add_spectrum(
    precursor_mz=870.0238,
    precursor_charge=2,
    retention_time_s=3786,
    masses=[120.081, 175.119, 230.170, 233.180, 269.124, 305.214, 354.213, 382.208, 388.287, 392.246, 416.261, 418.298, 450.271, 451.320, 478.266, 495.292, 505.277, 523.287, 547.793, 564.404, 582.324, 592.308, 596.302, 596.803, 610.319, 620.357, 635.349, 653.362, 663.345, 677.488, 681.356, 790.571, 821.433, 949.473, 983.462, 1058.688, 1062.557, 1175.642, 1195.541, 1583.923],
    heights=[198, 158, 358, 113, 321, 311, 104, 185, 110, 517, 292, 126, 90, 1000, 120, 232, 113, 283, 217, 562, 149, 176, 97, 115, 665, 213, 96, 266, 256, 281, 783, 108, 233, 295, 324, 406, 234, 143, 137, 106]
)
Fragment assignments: y1 +K(tmtpro) (451.32); y2 +L (564.40); y3 +L (677.49); y4 +L (790.57); y7 +PGN (1058.69); b1 +(tmtpro)-S (392.25); b2 +M (523.29); b3 +S (610.32); b4 +A (681.36); b7 +PGN (949.47); b8 +L (1062.56); b9 +L (1175.64); b2-H2O (505.28); b3-H2O (592.31); b4-H2O (663.35); a2 (495.29); a3 (582.32); a4 (653.36); int. PGN (269.12); int. PGNL (382.21); tag ion (305.21)
Call: (tmtpro)-SMSAPGNLLLK(tmtpro)
Conf.: 0.99
Close rivals: n/a
PTMs: a TMTpro tag on the N-terminus and a TMTpro tag on K11; Precursor mass error: +1.3 ppm; Matched intensity: 69%; Bonds covered: 8 of 10; Species: Rattus norvegicus; Precursor neutral mass: 1738.033 Da

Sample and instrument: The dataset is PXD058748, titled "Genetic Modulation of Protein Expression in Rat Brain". The sample was prepared from Rattus norvegicus. The sample: material: whole brain. For digestion, trypsin was used. Which instrument and fragmentation? Orbitrap Fusion and HCD.